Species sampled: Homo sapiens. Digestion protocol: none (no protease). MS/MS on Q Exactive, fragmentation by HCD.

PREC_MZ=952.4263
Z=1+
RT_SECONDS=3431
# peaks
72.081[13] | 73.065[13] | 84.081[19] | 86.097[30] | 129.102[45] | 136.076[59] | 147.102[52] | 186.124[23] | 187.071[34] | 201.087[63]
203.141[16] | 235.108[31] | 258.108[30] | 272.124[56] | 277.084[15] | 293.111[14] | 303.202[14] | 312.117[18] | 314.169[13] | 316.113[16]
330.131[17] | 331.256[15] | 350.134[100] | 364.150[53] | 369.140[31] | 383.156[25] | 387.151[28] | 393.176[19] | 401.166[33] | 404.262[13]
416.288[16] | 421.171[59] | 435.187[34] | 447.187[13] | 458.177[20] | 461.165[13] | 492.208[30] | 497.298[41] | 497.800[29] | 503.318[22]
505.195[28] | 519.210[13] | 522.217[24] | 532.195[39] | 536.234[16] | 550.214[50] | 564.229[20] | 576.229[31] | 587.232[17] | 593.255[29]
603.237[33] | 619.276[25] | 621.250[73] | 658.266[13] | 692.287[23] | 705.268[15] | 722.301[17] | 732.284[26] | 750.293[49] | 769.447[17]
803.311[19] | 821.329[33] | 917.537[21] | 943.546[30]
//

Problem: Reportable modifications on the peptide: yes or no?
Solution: None to report.

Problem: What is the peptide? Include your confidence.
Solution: GEYAEAEAL, firm, 99%

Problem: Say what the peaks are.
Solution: b3+ (350.134), b6+ (621.250), b4+ (421.171), Y immonium (136.076), int(AEA) (272.124), int(EYA) (364.150), b5+ (550.214), b7+ (750.293), int(YAEA) (435.187), b2+ (187.071), b6-H2O+ (603.237), int(AEAE) (401.166), b8+ (821.329), L/I immonium (86.097), a6+ (593.255), b7-H2O+ (732.284), a5+ (522.217), a4+ (393.176), int(EAE-H2O) (312.117), int(EAE) (330.131), a7+ (722.301), y2+ (203.141), y3-H2O+ (314.169)